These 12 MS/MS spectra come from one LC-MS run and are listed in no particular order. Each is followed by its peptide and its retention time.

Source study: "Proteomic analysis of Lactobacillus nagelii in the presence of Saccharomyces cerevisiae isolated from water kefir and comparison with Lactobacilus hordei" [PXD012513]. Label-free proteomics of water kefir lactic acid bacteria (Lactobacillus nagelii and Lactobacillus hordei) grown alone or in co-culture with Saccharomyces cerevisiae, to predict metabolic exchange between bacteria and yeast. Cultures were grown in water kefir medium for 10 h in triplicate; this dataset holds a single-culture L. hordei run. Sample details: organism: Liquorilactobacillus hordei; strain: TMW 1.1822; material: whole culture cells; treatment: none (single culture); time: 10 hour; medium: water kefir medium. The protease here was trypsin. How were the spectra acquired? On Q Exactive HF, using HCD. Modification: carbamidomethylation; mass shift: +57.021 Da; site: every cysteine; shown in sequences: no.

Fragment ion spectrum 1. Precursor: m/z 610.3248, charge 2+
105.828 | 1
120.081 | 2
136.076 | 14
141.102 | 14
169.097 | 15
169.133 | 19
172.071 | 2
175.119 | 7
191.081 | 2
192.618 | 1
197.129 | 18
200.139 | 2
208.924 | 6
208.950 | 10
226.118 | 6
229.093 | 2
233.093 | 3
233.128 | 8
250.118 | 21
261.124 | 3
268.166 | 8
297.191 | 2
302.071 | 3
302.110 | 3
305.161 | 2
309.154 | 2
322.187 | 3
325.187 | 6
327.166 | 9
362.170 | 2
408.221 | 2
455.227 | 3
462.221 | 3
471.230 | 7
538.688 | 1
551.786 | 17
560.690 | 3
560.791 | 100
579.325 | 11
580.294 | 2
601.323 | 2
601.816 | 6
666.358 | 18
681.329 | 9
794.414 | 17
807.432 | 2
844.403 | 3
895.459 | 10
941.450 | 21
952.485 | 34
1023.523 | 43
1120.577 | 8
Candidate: VPAGTQSGTVFR (99%)
Peak assignments:
m/z 120.081: imm(F)
m/z 141.102: int. PA-CO
m/z 169.097: int. PA
m/z 169.133: a2
m/z 175.119: y1
m/z 197.129: b2
m/z 226.118: int. PAG
m/z 268.166: b3
m/z 297.191: a4
m/z 305.161: y2-NH3
m/z 322.187: y2
m/z 325.187: b4
m/z 327.166: int. PAGT
m/z 408.221: b5-H2O
m/z 455.227: int. PAGTQ
m/z 551.786: y11-H2O²⁺
m/z 560.791: y11²⁺
m/z 579.325: y5
m/z 601.323: prec-H2O²⁺
m/z 601.816: prec-NH3²⁺
m/z 666.358: y6
m/z 794.414: y7
m/z 895.459: y8
m/z 952.485: y9
m/z 1023.523: y10
m/z 1120.577: y11
RT: 45.3 min

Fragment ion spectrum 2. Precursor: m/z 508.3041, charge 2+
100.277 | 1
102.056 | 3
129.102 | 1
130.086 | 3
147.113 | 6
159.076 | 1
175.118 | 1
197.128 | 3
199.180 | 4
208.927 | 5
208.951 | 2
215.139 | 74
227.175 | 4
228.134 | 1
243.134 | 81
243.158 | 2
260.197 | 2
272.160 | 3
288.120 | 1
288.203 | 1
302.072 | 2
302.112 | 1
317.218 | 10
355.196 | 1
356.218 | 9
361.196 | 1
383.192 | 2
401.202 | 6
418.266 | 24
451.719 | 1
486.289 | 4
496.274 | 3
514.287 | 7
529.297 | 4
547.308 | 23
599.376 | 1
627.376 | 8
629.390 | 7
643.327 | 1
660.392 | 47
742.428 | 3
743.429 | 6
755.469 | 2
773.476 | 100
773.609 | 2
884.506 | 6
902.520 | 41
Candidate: IEILETGIK (99%)
Peak assignments:
m/z 102.056: imm(E)
m/z 129.102: y1-H2O
m/z 130.086: y1-NH3
m/z 147.113: y1
m/z 159.076: int. TG
m/z 199.180: int. IL-CO
m/z 215.139: a2
m/z 227.175: int. IL
m/z 243.134: b2
m/z 260.197: y2
m/z 272.160: int. TGI
m/z 288.120: int. ETG
m/z 317.218: y3
m/z 356.218: b3
m/z 401.202: int. LETG
m/z 418.266: y4
m/z 529.297: y5-H2O
m/z 547.308: y5
m/z 660.392: y6
m/z 755.469: y7-H2O
m/z 773.476: y7
m/z 884.506: y8-H2O
m/z 902.520: y8
RT: 74.2 min

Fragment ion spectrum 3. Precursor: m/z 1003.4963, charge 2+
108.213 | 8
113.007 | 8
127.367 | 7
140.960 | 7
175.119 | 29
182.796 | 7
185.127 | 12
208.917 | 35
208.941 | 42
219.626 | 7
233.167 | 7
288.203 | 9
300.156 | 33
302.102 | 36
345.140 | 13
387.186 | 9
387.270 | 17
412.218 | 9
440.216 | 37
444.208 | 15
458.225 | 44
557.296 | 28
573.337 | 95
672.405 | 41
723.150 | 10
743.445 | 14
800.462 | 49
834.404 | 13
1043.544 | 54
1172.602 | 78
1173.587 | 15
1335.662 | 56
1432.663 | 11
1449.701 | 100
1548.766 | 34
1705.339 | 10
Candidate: ALDSAVNYENEGAVGEVIR (99%)
Peak assignments:
m/z 175.119: y1
m/z 185.127: b2
m/z 288.203: y2
m/z 300.156: b3
m/z 387.186: b4
m/z 387.270: y3
m/z 440.216: b5-H2O
m/z 458.225: b5
m/z 557.296: b6
m/z 573.337: y5
m/z 672.405: y6
m/z 743.445: y7
m/z 800.462: y8
m/z 834.404: b8
m/z 1043.544: y10
m/z 1172.602: y11
m/z 1335.662: y12
m/z 1432.663: y13-NH3
m/z 1449.701: y13
m/z 1548.766: y14
RT: 78.3 min

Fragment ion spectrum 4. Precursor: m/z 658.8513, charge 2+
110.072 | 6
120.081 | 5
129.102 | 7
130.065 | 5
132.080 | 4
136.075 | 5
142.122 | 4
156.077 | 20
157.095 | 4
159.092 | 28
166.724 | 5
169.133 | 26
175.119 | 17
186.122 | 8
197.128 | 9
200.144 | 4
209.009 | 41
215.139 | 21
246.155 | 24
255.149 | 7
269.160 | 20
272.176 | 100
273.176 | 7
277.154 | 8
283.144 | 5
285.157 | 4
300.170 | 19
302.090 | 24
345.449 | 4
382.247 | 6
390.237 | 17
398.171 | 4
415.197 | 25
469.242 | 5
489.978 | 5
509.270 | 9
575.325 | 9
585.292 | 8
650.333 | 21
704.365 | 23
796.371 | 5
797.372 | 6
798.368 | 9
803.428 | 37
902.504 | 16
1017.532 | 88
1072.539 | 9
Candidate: WIDVVENTGKR (99%)
Peak assignments:
m/z 159.092: imm(W)
m/z 175.119: y1
m/z 186.122: int. GK
m/z 272.176: a2
m/z 300.170: b2
m/z 415.197: b3
m/z 509.270: y9²⁺
m/z 575.325: y5
m/z 650.333: prec-NH3²⁺
m/z 704.365: y6
m/z 803.428: y7
m/z 902.504: y8
m/z 1017.532: y9
RT: 56.5 min

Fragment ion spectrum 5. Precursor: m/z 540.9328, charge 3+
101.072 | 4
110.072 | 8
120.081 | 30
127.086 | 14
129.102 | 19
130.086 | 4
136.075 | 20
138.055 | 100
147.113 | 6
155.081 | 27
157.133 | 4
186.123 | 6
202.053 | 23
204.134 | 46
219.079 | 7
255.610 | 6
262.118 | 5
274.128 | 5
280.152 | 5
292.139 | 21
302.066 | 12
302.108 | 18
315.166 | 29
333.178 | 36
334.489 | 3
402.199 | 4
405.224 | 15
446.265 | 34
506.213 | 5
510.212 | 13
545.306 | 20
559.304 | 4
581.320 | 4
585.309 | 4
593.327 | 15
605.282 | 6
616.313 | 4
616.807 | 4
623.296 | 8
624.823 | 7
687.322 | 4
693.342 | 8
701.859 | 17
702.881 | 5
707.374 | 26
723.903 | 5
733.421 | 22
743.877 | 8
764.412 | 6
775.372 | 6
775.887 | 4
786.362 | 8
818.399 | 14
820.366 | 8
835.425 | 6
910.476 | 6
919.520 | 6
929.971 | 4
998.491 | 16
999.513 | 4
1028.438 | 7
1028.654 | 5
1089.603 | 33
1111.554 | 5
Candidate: AM[Oxidation]GPHLYQNFIEGK (99%)
Peak assignments:
m/z 110.072: imm(H)
m/z 120.081: imm(F)
m/z 129.102: y1-H2O
m/z 130.086: y1-NH3
m/z 136.075: imm(Y)
m/z 147.113: y1
m/z 155.081: b2-CH4SO
m/z 186.123: y2-H2O
m/z 204.134: y2
m/z 219.079: b2
m/z 255.610: b5²⁺
m/z 262.118: int. NF
m/z 292.139: int. GPH
m/z 315.166: y3-H2O
m/z 333.178: y3
m/z 405.224: int. GPHL
m/z 446.265: y4
m/z 506.213: b9-NH3²⁺
m/z 510.212: b5
m/z 593.327: y5
m/z 605.282: b6-H2O
m/z 616.313: y10-NH3²⁺
m/z 623.296: b6
m/z 624.823: y10²⁺
m/z 693.342: y12-NH3²⁺
m/z 701.859: y12²⁺
m/z 707.374: y6
m/z 775.372: y13²⁺
m/z 786.362: b7
m/z 818.399: y7-NH3
m/z 835.425: y7
m/z 998.491: y8
RT: 67.8 min

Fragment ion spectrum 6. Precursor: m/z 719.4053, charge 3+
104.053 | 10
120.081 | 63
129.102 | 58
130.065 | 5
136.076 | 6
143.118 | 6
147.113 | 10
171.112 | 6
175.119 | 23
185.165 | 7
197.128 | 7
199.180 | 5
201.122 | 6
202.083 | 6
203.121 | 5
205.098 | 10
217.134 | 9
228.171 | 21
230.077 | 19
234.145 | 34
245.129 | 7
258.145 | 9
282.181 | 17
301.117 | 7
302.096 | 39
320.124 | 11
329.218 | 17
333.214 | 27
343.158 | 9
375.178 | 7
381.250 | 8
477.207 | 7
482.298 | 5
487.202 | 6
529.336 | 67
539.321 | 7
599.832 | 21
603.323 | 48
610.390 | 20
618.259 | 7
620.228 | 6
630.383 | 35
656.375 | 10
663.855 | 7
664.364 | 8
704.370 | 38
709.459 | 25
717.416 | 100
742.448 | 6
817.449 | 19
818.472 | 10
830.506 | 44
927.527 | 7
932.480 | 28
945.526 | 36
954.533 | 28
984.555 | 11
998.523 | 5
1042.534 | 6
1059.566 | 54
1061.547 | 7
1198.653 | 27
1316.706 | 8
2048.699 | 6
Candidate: VKTPALVMSGINDLSTPVVSK (99%)
Peak assignments:
m/z 104.053: imm(M)
m/z 129.102: y1-H2O
m/z 143.118: int. GI-CO
m/z 147.113: y1
m/z 171.112: int. GI
m/z 197.128: int. PV
m/z 201.122: int. LS
m/z 202.083: int. ND-CO
m/z 228.171: b2
m/z 230.077: int. ND
m/z 234.145: y2
m/z 258.145: int. SGI
m/z 282.181: int. PAL
m/z 329.218: b3
m/z 333.214: y3
m/z 343.158: int. IND
m/z 381.250: int. PALV
m/z 529.336: y5
m/z 610.390: b6
m/z 630.383: y6
m/z 663.855: b13²⁺
m/z 709.459: b7
m/z 717.416: y7
m/z 830.506: y8
m/z 927.527: b9
m/z 945.526: y9
m/z 984.555: b10
m/z 1042.534: y10-NH3
m/z 1059.566: y10
m/z 1316.706: y13
RT: 90.4 min

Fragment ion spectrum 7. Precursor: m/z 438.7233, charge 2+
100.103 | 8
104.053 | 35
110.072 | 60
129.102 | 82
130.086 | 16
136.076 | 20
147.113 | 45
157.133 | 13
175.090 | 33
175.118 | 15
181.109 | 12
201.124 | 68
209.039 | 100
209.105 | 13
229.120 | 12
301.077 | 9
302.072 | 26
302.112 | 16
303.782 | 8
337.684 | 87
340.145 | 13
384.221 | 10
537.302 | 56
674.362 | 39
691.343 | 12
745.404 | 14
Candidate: MAHGLGYK (95%)
Peak assignments:
m/z 104.053: imm(M)
m/z 110.072: imm(H)
m/z 129.102: y1-H2O
m/z 130.086: y1-NH3
m/z 136.076: imm(Y)
m/z 147.113: y1
m/z 175.090: a2
m/z 181.109: int. AH-CO
m/z 209.105: int. AH
m/z 337.684: y6²⁺
m/z 340.145: b3
m/z 537.302: y5
m/z 674.362: y6
m/z 745.404: y7
RT: 29.4 min

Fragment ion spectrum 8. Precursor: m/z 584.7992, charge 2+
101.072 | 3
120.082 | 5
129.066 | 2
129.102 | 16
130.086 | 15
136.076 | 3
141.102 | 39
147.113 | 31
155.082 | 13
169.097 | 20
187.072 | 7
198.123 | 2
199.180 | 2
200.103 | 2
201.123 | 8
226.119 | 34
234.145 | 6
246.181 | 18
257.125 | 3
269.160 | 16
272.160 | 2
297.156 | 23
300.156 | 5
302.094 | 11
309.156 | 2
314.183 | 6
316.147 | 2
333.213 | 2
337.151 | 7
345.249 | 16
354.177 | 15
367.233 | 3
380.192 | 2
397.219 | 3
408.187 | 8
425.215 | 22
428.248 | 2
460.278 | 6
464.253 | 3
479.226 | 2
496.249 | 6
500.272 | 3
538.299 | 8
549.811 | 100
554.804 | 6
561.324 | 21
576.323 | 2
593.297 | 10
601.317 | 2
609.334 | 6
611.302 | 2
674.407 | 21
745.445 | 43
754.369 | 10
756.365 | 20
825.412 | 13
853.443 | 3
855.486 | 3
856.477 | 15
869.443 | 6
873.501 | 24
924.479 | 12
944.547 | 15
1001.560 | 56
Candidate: EGLLYEMVSK (99%)
Peak assignments:
m/z 129.102: y1-H2O
m/z 130.086: y1-NH3
m/z 136.076: imm(Y)
m/z 147.113: y1
m/z 187.072: b2
m/z 234.145: y2
m/z 272.160: a3
m/z 300.156: b3
m/z 333.213: y3
m/z 464.253: y4
m/z 593.297: y5
m/z 756.365: y6
m/z 869.443: y7
RT: 86.2 min

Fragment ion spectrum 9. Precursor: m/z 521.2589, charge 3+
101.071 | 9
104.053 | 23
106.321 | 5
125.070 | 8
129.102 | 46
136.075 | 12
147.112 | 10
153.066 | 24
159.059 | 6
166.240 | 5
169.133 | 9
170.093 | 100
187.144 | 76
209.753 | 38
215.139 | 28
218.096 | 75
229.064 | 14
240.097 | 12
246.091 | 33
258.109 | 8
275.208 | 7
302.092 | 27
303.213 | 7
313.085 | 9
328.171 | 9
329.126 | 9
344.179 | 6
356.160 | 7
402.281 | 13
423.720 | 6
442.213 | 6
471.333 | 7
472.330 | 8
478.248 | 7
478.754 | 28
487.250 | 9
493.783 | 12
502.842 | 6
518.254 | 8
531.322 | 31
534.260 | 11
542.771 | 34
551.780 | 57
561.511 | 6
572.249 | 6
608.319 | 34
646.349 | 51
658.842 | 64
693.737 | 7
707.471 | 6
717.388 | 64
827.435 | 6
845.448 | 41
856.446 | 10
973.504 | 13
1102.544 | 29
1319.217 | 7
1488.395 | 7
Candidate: NMTIEQQADEVRK (99%)
Peak assignments:
m/z 101.071: imm(Q)
m/z 104.053: imm(M)
m/z 129.102: y1-H2O
m/z 147.112: y1
m/z 187.144: int. TI-CO
m/z 215.139: int. TI
m/z 218.096: a2
m/z 229.064: b2-NH3
m/z 240.097: int. EQ-H2O
m/z 246.091: b2
m/z 258.109: int. EQ
m/z 303.213: y2
m/z 329.126: b3-H2O
m/z 344.179: int. TIE
m/z 402.281: y3
m/z 442.213: b4-H2O
m/z 478.248: y8-H2O²⁺
m/z 487.250: y8²⁺
m/z 531.322: y4
m/z 542.771: y9-H2O²⁺
m/z 551.780: y9²⁺
m/z 608.319: y10²⁺
m/z 646.349: y5
m/z 658.842: y11²⁺
m/z 717.388: y6
m/z 827.435: y7-H2O
m/z 845.448: y7
m/z 973.504: y8
m/z 1102.544: y9
RT: 46.1 min

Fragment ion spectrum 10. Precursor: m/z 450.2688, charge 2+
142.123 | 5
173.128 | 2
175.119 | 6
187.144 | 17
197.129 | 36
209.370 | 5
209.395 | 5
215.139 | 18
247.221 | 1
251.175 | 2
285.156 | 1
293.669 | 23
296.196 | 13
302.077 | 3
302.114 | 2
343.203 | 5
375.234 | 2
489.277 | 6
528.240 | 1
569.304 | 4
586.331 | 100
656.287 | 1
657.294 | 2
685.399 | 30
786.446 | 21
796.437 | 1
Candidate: ITVPNTVR (99%)
Peak assignments:
m/z 175.119: y1
m/z 187.144: a2
m/z 197.129: b2-H2O
m/z 215.139: b2
m/z 285.156: y5-NH3²⁺
m/z 293.669: y5²⁺
m/z 296.196: b3-H2O
m/z 343.203: y6²⁺
m/z 375.234: y3
m/z 489.277: y4
m/z 569.304: y5-NH3
m/z 586.331: y5
m/z 685.399: y6
m/z 786.446: y7
RT: 48.6 min

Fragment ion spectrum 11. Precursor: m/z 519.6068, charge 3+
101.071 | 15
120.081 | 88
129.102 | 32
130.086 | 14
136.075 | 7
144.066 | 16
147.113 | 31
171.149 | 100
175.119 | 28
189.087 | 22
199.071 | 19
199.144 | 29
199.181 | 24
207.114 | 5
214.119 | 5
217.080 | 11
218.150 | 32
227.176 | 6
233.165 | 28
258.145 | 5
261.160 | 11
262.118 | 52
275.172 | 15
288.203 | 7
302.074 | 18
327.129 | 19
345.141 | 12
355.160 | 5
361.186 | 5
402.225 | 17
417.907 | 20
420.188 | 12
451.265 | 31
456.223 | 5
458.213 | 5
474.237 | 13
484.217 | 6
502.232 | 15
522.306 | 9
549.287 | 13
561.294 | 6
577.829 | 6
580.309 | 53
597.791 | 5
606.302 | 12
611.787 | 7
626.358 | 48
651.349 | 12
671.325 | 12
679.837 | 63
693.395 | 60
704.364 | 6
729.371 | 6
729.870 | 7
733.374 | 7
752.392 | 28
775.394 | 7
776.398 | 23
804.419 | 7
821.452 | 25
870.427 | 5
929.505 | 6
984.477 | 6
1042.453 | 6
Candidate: VVFNLNHEESAVAK (99%)
Peak assignments:
m/z 120.081: imm(F)
m/z 129.102: y1-H2O
m/z 130.086: y1-NH3
m/z 147.113: y1
m/z 171.149: a2
m/z 199.144: b2
m/z 218.150: y2
m/z 258.145: int. SAV
m/z 361.186: int. VFN
m/z 549.287: y10²⁺
m/z 597.791: y11-NH3²⁺
m/z 606.302: y11²⁺
m/z 611.787: b11-H2O²⁺
m/z 671.325: y12-NH3²⁺
m/z 679.837: y12²⁺
m/z 729.371: y13²⁺
m/z 729.870: y13²⁺ isotope
m/z 733.374: y7
m/z 870.427: y8
m/z 984.477: y9
RT: 61.0 min

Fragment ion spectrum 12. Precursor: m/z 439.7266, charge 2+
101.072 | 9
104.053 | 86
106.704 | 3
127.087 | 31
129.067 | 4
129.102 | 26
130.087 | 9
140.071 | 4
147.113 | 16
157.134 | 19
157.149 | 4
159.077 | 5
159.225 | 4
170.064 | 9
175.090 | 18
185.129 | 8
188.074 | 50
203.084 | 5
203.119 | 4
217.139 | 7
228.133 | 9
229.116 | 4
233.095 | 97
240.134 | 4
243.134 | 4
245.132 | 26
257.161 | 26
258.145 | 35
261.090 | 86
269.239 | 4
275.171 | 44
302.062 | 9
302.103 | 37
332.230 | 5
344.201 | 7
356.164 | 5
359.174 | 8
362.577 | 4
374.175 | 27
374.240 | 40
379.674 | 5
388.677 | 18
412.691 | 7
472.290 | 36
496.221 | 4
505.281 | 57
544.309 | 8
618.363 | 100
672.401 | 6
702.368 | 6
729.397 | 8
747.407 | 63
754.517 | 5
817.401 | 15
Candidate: MEIMVQK (99%)
Peak assignments:
m/z 101.072: imm(Q)
m/z 104.053: imm(M)
m/z 129.102: y1-H2O
m/z 130.087: y1-NH3
m/z 147.113: y1
m/z 217.139: int. IM-CO
m/z 228.133: int. VQ
m/z 233.095: a2
m/z 243.134: int. EI
m/z 245.132: int. IM
m/z 257.161: y2-H2O
m/z 258.145: y2-NH3
m/z 261.090: b2
m/z 275.171: y2
m/z 344.201: int. IMV
m/z 356.164: b3-H2O
m/z 359.174: int. MVQ
m/z 374.175: b3
m/z 374.240: y3
m/z 505.281: y4
m/z 618.363: y5
m/z 729.397: y6-H2O
m/z 747.407: y6
RT: 50.8 min